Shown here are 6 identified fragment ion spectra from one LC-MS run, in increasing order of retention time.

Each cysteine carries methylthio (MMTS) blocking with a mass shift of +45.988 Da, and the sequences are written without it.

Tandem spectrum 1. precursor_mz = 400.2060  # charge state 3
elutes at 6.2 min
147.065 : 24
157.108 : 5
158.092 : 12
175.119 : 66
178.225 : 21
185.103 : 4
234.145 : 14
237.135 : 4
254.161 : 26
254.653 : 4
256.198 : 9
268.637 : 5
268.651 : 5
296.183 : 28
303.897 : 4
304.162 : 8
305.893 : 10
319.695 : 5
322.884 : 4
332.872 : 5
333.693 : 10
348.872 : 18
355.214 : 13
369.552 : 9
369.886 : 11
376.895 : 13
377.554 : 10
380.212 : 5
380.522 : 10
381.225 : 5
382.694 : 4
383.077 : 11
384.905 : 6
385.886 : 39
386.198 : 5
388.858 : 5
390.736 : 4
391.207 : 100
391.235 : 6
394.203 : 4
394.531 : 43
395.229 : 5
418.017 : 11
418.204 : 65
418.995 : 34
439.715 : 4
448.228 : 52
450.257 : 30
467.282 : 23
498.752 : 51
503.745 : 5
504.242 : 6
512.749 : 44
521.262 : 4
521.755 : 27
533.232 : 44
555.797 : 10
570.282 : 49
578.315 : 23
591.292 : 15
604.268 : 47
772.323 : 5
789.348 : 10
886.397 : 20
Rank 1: RRPGQADNER
Match confidence: 0.99
Calculated monoisotopic mass: 1197.5963 Da
Intensity explained: 62%
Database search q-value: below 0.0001
Ions assigned:
147.065 : 24 <none>
157.108 : 5 <b2++>
158.092 : 12 <y1-NH3>
175.119 : 66 <y1>
178.225 : 21 <none>
185.103 : 4 <none>
234.145 : 14 <b4++>
237.135 : 4 <none>
254.161 : 26 <internal-RP>
254.653 : 4 <none>
256.198 : 9 <none>
268.637 : 5 <none>
268.651 : 5 <none>
296.183 : 28 <b2-NH3>
303.897 : 4 <none>
304.162 : 8 <y2>
305.893 : 10 <none>
319.695 : 5 <none>
322.884 : 4 <none>
332.872 : 5 <none>
333.693 : 10 <b6++>
348.872 : 18 <none>
355.214 : 13 <none>
369.552 : 9 <none>
369.886 : 11 <none>
376.895 : 13 <none>
377.554 : 10 <none>
380.212 : 5 <none>
380.522 : 10 <none>
381.225 : 5 <none>
382.694 : 4 <b7-NH3++>
383.077 : 11 <none>
384.905 : 6 <none>
385.886 : 39 <none>
386.198 : 5 <none>
388.858 : 5 <none>
390.736 : 4 <none>
391.207 : 100 <b7++>
391.235 : 6 <none>
394.203 : 4 <p-H2O+++>
394.531 : 43 <p-NH3+++>
395.229 : 5 <none>
418.017 : 11 <none>
418.204 : 65 <y3>
418.995 : 34 <none>
439.715 : 4 <b8-NH3++>
448.228 : 52 <b8++>
450.257 : 30 <b4-NH3>
467.282 : 23 <b4>
498.752 : 51 <none>
503.745 : 5 <b9-H2O++>
504.242 : 6 <b9-H2O++ isotope>
512.749 : 44 <b9++>
521.262 : 4 <none>
521.755 : 27 <y9++>
533.232 : 44 <y4>
555.797 : 10 <none>
570.282 : 49 <none>
578.315 : 23 <b5-NH3>
591.292 : 15 <none>
604.268 : 47 <y5>
772.323 : 5 <y7-NH3>
789.348 : 10 <y7>
886.397 : 20 <y8>

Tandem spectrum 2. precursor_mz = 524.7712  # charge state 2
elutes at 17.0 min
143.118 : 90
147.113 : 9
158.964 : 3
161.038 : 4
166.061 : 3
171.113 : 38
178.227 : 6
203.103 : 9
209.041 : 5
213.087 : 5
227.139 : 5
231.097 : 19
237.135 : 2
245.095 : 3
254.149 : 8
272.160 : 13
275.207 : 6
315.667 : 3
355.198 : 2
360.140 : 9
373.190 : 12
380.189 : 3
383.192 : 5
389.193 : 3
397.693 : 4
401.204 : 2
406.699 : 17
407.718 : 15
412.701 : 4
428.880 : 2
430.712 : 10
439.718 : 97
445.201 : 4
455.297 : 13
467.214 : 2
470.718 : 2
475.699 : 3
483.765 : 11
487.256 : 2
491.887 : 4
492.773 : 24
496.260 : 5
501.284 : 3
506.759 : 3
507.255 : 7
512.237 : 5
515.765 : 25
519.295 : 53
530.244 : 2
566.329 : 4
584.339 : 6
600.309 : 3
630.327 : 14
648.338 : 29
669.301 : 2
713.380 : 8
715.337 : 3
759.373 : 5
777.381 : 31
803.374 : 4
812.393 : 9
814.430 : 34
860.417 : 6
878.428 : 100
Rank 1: GITEEPM[Oxidation]KK
Match confidence: 0.99
Calculated monoisotopic mass: 1047.5270 Da
Intensity explained: 86%
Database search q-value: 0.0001
Ions assigned:
143.118 : 90 <a2>
147.113 : 9 <y1>
158.964 : 3 <none>
161.038 : 4 <none>
166.061 : 3 <none>
171.113 : 38 <b2>
178.227 : 6 <none>
203.103 : 9 <internal-TE-CO>
209.041 : 5 <none>
213.087 : 5 <internal-TE-H2O>
227.139 : 5 <none>
231.097 : 19 <internal-TE>
237.135 : 2 <none>
245.095 : 3 <internal-PM[Oxidation]>
254.149 : 8 <b3-H2O>
272.160 : 13 <b3>
275.207 : 6 <y2>
315.667 : 3 <y5-H2O++>
355.198 : 2 <none>
360.140 : 9 <internal-TEE>
373.190 : 12 <internal-PM[Oxidation]K>
380.189 : 3 <y6-H2O++>
383.192 : 5 <b4-H2O>
389.193 : 3 <y6++>
397.693 : 4 <none>
401.204 : 2 <b4>
406.699 : 17 <none>
407.718 : 15 <y7-CH4SO++>
412.701 : 4 <none>
428.880 : 2 <none>
430.712 : 10 <y7-H2O++>
439.718 : 97 <y7++>
445.201 : 4 <none>
455.297 : 13 <y4-CH4SO>
467.214 : 2 <none>
470.718 : 2 <none>
475.699 : 3 <none>
483.765 : 11 <none>
487.256 : 2 <y8-H2O++>
491.887 : 4 <none>
492.773 : 24 <p-CH4SO++>
496.260 : 5 <y8++>
501.284 : 3 <y4-H2O>
506.759 : 3 <none>
507.255 : 7 <none>
512.237 : 5 <b5-H2O>
515.765 : 25 <p-H2O++>
519.295 : 53 <y4>
530.244 : 2 <b5>
566.329 : 4 <none>
584.339 : 6 <y5-CH4SO>
600.309 : 3 <none>
630.327 : 14 <y5-H2O>
648.338 : 29 <y5>
669.301 : 2 <none>
713.380 : 8 <y6-CH4SO>
715.337 : 3 <none>
759.373 : 5 <y6-H2O>
777.381 : 31 <y6>
803.374 : 4 <none>
812.393 : 9 <none>
814.430 : 34 <y7-CH4SO>
860.417 : 6 <y7-H2O>
878.428 : 100 <y7>

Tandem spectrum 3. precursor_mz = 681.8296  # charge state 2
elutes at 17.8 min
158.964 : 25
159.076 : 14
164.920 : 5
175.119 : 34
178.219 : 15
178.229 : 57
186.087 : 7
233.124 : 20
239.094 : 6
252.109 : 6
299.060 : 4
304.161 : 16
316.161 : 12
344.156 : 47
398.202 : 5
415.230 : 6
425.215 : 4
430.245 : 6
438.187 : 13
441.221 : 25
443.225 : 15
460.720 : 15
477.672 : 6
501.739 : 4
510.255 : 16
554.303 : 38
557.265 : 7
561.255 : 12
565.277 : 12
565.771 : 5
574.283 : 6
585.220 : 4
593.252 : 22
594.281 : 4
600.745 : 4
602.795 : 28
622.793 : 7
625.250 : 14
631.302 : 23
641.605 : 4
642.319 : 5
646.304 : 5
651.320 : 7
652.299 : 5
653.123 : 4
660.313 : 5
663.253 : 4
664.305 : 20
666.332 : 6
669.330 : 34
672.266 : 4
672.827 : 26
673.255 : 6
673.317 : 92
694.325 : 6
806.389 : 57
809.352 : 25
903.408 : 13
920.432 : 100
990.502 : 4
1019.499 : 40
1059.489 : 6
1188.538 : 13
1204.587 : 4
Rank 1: TGGQVNHDLHER
Match confidence: 0.99
Calculated monoisotopic mass: 1361.6436 Da
Intensity explained: 74%
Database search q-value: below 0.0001
Ions assigned:
158.964 : 25 <none>
159.076 : 14 <b2>
164.920 : 5 <none>
175.119 : 34 <y1>
178.219 : 15 <none>
178.229 : 57 <none>
186.087 : 7 <internal-GQ>
233.124 : 20 <none>
239.094 : 6 <none>
252.109 : 6 <internal-NH>
299.060 : 4 <none>
304.161 : 16 <y2>
316.161 : 12 <a4>
344.156 : 47 <b4>
398.202 : 5 <none>
415.230 : 6 <a5>
425.215 : 4 <b5-H2O>
430.245 : 6 <none>
438.187 : 13 <none>
441.221 : 25 <y3>
443.225 : 15 <b5>
460.720 : 15 <y7++>
477.672 : 6 <none>
501.739 : 4 <y8-NH3++>
510.255 : 16 <y8++>
554.303 : 38 <y4>
557.265 : 7 <b6>
561.255 : 12 <none>
565.277 : 12 <y9-H2O++>
565.771 : 5 <y9-NH3++>
574.283 : 6 <y9++>
585.220 : 4 <none>
593.252 : 22 <none>
594.281 : 4 <y10-NH3++>
600.745 : 4 <none>
602.795 : 28 <y10++>
622.793 : 7 <y11-NH3++>
625.250 : 14 <none>
631.302 : 23 <y11++>
641.605 : 4 <none>
642.319 : 5 <none>
646.304 : 5 <none>
651.320 : 7 <y5-H2O>
652.299 : 5 <y5-NH3>
653.123 : 4 <none>
660.313 : 5 <none>
663.253 : 4 <none>
664.305 : 20 <none>
666.332 : 6 <a7>
669.330 : 34 <y5>
672.266 : 4 <none>
672.827 : 26 <p-H2O++>
673.255 : 6 <none>
673.317 : 92 <p-NH3++>
694.325 : 6 <b7>
806.389 : 57 <y6>
809.352 : 25 <b8>
903.408 : 13 <y7-NH3>
920.432 : 100 <y7>
990.502 : 4 <none>
1019.499 : 40 <y8>
1059.489 : 6 <b10>
1188.538 : 13 <b11>
1204.587 : 4 <y10>

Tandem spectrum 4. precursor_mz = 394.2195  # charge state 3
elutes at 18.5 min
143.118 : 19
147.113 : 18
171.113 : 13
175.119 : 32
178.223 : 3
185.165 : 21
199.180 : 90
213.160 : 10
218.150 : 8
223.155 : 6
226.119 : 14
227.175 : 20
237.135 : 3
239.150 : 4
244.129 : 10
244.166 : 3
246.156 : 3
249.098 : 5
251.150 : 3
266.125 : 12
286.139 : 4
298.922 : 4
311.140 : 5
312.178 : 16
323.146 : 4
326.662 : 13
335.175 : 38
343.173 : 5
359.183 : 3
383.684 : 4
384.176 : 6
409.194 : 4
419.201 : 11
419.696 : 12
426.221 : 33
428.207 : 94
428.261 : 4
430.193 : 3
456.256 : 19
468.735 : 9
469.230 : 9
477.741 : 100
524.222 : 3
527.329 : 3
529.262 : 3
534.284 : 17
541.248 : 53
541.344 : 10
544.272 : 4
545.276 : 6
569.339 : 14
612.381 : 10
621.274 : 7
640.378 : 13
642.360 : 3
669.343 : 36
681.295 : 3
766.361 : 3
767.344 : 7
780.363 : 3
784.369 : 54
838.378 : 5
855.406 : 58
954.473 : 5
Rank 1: IIVADKDNHR
Match confidence: 0.99
Calculated monoisotopic mass: 1179.6360 Da
Intensity explained: 80%
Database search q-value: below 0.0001
Ions assigned:
143.118 : 19 <internal-VA-CO>
147.113 : 18 <none>
171.113 : 13 <internal-VA>
175.119 : 32 <y1>
178.223 : 3 <none>
185.165 : 21 <internal-IV-CO>
199.180 : 90 <a2>
213.160 : 10 <internal-IV>
218.150 : 8 <none>
223.155 : 6 <none>
226.119 : 14 <none>
227.175 : 20 <b2>
237.135 : 3 <none>
239.150 : 4 <none>
244.129 : 10 <internal-DK>
244.166 : 3 <none>
246.156 : 3 <none>
249.098 : 5 <none>
251.150 : 3 <none>
266.125 : 12 <none>
286.139 : 4 <internal-VAD>
298.922 : 4 <none>
311.140 : 5 <none>
312.178 : 16 <y2>
323.146 : 4 <none>
326.662 : 13 <y5-NH3++>
335.175 : 38 <y5++>
343.173 : 5 <none>
359.183 : 3 <none>
383.684 : 4 <y6-H2O++>
384.176 : 6 <y6-NH3++>
409.194 : 4 <y3-NH3>
419.201 : 11 <y7-H2O++>
419.696 : 12 <y7-NH3++>
426.221 : 33 <y3>
428.207 : 94 <y7++>
428.261 : 4 <none>
430.193 : 3 <internal-ADKD>
456.256 : 19 <none>
468.735 : 9 <y8-H2O++>
469.230 : 9 <y8-NH3++>
477.741 : 100 <y8++>
524.222 : 3 <y4-NH3>
527.329 : 3 <none>
529.262 : 3 <none>
534.284 : 17 <y9++>
541.248 : 53 <y4>
541.344 : 10 <none>
544.272 : 4 <none>
545.276 : 6 <none>
569.339 : 14 <none>
612.381 : 10 <none>
621.274 : 7 <none>
640.378 : 13 <none>
642.360 : 3 <none>
669.343 : 36 <y5>
681.295 : 3 <none>
766.361 : 3 <y6-H2O>
767.344 : 7 <y6-NH3>
780.363 : 3 <none>
784.369 : 54 <y6>
838.378 : 5 <y7-NH3>
855.406 : 58 <y7>
954.473 : 5 <y8>

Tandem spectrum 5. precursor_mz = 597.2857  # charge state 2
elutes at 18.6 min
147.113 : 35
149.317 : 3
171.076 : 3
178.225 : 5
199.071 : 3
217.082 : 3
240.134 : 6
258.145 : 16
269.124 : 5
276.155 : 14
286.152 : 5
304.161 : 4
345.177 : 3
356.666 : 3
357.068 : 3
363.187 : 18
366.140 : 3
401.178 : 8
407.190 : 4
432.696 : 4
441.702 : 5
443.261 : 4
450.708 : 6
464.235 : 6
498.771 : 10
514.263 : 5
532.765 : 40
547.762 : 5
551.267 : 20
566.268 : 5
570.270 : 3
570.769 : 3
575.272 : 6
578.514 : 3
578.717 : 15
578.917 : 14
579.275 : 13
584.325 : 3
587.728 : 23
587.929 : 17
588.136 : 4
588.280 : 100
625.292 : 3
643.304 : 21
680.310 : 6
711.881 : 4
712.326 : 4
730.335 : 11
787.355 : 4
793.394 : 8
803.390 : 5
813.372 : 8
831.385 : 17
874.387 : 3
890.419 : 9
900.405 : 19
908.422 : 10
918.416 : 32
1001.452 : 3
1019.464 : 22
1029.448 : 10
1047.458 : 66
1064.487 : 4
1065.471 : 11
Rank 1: ERDLESTSEK
Match confidence: 0.99
Calculated monoisotopic mass: 1192.5572 Da
Intensity explained: 74%
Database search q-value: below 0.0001
Ions assigned:
147.113 : 35 <y1>
149.317 : 3 <none>
171.076 : 3 <none>
178.225 : 5 <none>
199.071 : 3 <internal-ES-H2O>
217.082 : 3 <internal-ES>
240.134 : 6 <none>
258.145 : 16 <y2-H2O>
269.124 : 5 <b2-NH3>
276.155 : 14 <y2>
286.152 : 5 <b2>
304.161 : 4 <none>
345.177 : 3 <y3-H2O>
356.666 : 3 <b6-H2O++>
357.068 : 3 <none>
363.187 : 18 <y3>
366.140 : 3 <none>
401.178 : 8 <b3>
407.190 : 4 <b7-H2O++>
432.696 : 4 <none>
441.702 : 5 <none>
443.261 : 4 <none>
450.708 : 6 <b8-H2O++>
464.235 : 6 <y4>
498.771 : 10 <none>
514.263 : 5 <b4>
532.765 : 40 <y9++>
547.762 : 5 <none>
551.267 : 20 <y5>
566.268 : 5 <none>
570.270 : 3 <none>
570.769 : 3 <none>
575.272 : 6 <none>
578.514 : 3 <none>
578.717 : 15 <none>
578.917 : 14 <none>
579.275 : 13 <none>
584.325 : 3 <none>
587.728 : 23 <none>
587.929 : 17 <none>
588.136 : 4 <none>
588.280 : 100 <p-H2O++>
625.292 : 3 <b5-H2O>
643.304 : 21 <b5>
680.310 : 6 <y6>
711.881 : 4 <none>
712.326 : 4 <b6-H2O>
730.335 : 11 <b6>
787.355 : 4 <none>
793.394 : 8 <y7>
803.390 : 5 <a7>
813.372 : 8 <b7-H2O>
831.385 : 17 <b7>
874.387 : 3 <none>
890.419 : 9 <a8>
900.405 : 19 <b8-H2O>
908.422 : 10 <y8>
918.416 : 32 <b8>
1001.452 : 3 <none>
1019.464 : 22 <a9>
1029.448 : 10 <b9-H2O>
1047.458 : 66 <b9>
1064.487 : 4 <none>
1065.471 : 11 <none>

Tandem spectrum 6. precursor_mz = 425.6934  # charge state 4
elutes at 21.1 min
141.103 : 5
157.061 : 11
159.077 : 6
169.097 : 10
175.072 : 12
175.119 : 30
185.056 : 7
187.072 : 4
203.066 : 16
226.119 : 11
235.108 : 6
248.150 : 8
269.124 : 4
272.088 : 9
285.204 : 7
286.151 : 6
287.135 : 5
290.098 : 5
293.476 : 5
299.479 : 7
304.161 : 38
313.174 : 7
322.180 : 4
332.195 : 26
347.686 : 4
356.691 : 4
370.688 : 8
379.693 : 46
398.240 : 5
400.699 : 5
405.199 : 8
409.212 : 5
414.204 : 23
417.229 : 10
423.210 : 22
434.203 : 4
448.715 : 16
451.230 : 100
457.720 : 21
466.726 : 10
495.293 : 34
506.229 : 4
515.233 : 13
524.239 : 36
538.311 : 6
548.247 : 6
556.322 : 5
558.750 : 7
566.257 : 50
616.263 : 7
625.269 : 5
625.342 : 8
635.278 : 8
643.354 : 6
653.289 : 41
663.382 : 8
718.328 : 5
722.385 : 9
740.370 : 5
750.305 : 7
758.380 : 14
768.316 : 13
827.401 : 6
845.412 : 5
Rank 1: RKPSSSDSSDSDFER
Match confidence: 0.99
Calculated monoisotopic mass: 1698.7445 Da
Intensity explained: 77%
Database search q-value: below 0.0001
Ions assigned:
141.103 : 5 <none>
157.061 : 11 <internal-SS-H2O>
159.077 : 6 <none>
169.097 : 10 <none>
175.072 : 12 <internal-SS>
175.119 : 30 <y1>
185.056 : 7 <internal-SD-H2O>
187.072 : 4 <none>
203.066 : 16 <internal-SD>
226.119 : 11 <y3++>
235.108 : 6 <none>
248.150 : 8 <none>
269.124 : 4 <none>
272.088 : 9 <internal-SSD-H2O>
285.204 : 7 <b2>
286.151 : 6 <y2-H2O>
287.135 : 5 <y2-NH3>
290.098 : 5 <internal-SSD>
293.476 : 5 <none>
299.479 : 7 <none>
304.161 : 38 <y2>
313.174 : 7 <b6-H2O++>
322.180 : 4 <b6++>
332.195 : 26 <none>
347.686 : 4 <none>
356.691 : 4 <none>
370.688 : 8 <b7-H2O++>
379.693 : 46 <b7++>
398.240 : 5 <none>
400.699 : 5 <none>
405.199 : 8 <none>
409.212 : 5 <none>
414.204 : 23 <b8-H2O++>
417.229 : 10 <none>
423.210 : 22 <b8++>
434.203 : 4 <y3-NH3>
448.715 : 16 <none>
451.230 : 100 <y3>
457.720 : 21 <b9-H2O++>
466.726 : 10 <b9++>
495.293 : 34 <none>
506.229 : 4 <none>
515.233 : 13 <b10-H2O++>
524.239 : 36 <b10++>
538.311 : 6 <b5-H2O>
548.247 : 6 <y4-H2O>
556.322 : 5 <b5>
558.750 : 7 <b11-H2O++>
566.257 : 50 <y4>
616.263 : 7 <b12-H2O++>
625.269 : 5 <b12++>
625.342 : 8 <b6-H2O>
635.278 : 8 <y5-H2O>
643.354 : 6 <b6>
653.289 : 41 <y5>
663.382 : 8 <none>
718.328 : 5 <none>
722.385 : 9 <none>
740.370 : 5 <b7-H2O>
750.305 : 7 <y6-H2O>
758.380 : 14 <b7>
768.316 : 13 <y6>
827.401 : 6 <b8-H2O>
845.412 : 5 <b8>

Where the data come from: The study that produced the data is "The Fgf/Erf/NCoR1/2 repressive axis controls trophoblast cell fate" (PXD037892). The sample was taken from Mus musculus. Recorded for this sample: strain: TSGFP trophoblast stem cell line; material: trophoblast stem cells; genotype: Tbl1x-3xFlag overexpression; treatment: PD0325901; dose: 3 µM; extract: anti-FLAG co-immunoprecipitation of nuclear extract, on-bead digest; method: Orbitrap Fusion Lumos. Cleavage enzyme: trypsin. Fragmentation was carried out by HCD.